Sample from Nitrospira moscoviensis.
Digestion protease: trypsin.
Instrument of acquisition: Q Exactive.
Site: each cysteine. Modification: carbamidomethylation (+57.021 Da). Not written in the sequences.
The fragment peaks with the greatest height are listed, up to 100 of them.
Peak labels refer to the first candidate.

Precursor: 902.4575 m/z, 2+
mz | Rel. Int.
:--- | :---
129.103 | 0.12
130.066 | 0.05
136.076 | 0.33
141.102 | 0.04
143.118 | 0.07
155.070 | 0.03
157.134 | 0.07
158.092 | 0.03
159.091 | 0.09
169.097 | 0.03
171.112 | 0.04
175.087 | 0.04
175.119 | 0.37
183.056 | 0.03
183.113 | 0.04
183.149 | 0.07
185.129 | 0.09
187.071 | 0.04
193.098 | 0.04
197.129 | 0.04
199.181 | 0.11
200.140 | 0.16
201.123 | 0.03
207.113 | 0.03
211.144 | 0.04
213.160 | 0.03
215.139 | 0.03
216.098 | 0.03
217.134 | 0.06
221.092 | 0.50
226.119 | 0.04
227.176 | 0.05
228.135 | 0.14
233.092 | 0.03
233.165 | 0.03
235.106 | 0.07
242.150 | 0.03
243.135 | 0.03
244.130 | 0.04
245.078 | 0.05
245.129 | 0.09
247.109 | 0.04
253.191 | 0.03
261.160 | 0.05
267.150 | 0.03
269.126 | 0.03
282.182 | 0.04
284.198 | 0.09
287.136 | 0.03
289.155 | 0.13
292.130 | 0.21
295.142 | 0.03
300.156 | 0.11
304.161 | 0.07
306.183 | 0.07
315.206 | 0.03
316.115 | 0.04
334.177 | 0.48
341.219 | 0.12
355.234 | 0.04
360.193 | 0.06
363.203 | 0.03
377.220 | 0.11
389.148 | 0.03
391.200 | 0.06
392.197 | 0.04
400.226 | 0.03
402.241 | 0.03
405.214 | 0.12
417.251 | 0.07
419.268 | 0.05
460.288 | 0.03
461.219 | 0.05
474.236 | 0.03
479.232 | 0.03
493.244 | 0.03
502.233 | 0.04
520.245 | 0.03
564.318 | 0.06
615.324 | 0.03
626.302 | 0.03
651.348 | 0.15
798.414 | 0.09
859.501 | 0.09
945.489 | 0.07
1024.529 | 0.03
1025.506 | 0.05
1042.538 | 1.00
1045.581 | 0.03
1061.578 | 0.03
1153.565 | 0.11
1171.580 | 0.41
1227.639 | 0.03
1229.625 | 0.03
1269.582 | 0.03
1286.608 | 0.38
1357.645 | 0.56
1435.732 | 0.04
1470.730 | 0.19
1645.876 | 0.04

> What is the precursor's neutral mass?
In daltons, 1802.900, from (m/z − 1.00728) × 2.

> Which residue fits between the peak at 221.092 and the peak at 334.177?
gap=113.085; residue=leucine or isoleucine (L/I); residue mass=113.084

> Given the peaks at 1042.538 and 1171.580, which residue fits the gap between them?
For a gap of 129.042, the match is glutamate (E), with residue mass 129.043.

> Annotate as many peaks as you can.
mz,ion
175.119,y1
304.161,y2
417.251,y3
564.318,y4
651.348,y5
798.414,y6
945.489,y7
1042.538,y8
1171.580,y9
1286.608,y10
1357.645,y11
1470.730,y12
221.092,b2
334.177,b3
1153.565,b10
158.092,y1-NH3
287.136,y2-NH3
1024.529,y8-H2O
1025.506,y8-NH3
1269.582,y10-NH3
193.098,a2
306.183,a3
143.118,int(GI-CO)
157.134,int(IA-CO)
171.112,int(GI)
185.129,int(IA)
187.071,int(AD)
199.181,int(II-CO)
207.113,int(FS-CO)
215.139,int(LE-CO)
217.134,int(PF-CO)
227.176,int(II)
233.165,int(FL-CO)
235.106,int(FS)
243.135,int(LE)
245.078,int(DE)
245.129,int(PF)
261.160,int(FL)
267.150,int(FF-CO)
284.198,int(GII)
295.142,int(FF)
300.156,int(IAD)
316.115,int(ADE)
355.234,int(GIIA)
392.197,int(PFF)
479.232,int(PFFS)
626.302,int(PFFSF)
136.076,imm. Y

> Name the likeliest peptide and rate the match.
YGIIADEPFFSFLER - 99%

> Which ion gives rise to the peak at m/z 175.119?
The peak at m/z 175.119 is assigned to y1, which represents the last residue (R), charge 1+.

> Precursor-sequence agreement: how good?
m/z (calc) = 902.4512; error = +6.9 ppm.

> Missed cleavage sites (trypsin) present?
No, none.

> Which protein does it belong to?
3-dehydroquinate synthase (aroB, A0A0K2G9M9), residues 192 to 206.